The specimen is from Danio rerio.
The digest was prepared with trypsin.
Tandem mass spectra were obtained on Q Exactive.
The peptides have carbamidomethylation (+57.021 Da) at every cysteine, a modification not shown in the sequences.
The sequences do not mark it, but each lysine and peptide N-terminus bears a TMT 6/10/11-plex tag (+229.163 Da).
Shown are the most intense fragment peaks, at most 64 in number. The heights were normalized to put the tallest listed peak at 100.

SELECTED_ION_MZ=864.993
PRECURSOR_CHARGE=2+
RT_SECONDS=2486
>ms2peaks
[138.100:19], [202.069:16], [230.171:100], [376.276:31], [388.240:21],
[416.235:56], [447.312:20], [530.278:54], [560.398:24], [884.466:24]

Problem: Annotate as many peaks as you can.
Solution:
376.276 → y1
447.312 → y2
560.398 → y3
416.235 → b2
530.278 → b3
884.466 → b7
388.240 → a2
230.171 → intact tag

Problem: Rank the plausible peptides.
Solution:
  GENPGLSIGDIAK	99%

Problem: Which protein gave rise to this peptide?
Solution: High mobility group box 1b (hmgb1b, X1WFI9), residues 114 to 126.